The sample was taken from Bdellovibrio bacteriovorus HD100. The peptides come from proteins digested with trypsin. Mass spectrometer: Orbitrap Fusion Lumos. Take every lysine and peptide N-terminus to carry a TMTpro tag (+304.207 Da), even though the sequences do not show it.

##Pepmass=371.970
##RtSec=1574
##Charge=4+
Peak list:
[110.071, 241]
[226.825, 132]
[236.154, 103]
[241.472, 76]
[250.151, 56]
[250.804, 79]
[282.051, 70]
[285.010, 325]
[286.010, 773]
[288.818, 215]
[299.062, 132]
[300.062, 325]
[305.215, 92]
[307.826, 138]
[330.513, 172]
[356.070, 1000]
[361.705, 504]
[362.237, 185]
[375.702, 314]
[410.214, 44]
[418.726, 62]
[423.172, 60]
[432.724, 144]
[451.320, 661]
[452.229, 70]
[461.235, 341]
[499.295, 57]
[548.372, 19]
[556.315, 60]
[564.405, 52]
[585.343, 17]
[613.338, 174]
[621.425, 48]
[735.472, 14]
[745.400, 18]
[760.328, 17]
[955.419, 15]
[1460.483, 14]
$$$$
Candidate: GHGGHNGIK
Confidence in the match: 50%
Other candidates: GHGGHNGLK (prob. 50%)
The sequence fits with Ile and with Leu.
Precursor neutral mass: 1483.851 Da
Peaks accounted for, taking the likeliest candidate:
- y_1, 451.32
- y_2, 564.41
- y_3, 621.43
- y_4, 735.47
- b_1, 362.24
- b_2, 499.30
- b_2 2+, 250.15
- b_3, 556.32
- b_4, 613.34
- b_5 2+, 375.70
- b_5 3+, 250.80
- b_6 2+, 432.72
- b_6 3+, 288.82
- b_7 2+, 461.24
- b_7 3+, 307.83
- b_7-H2O 2+, 452.23
- a_4, 585.34
- Imm-H, 110.07
- intact tag, 305.22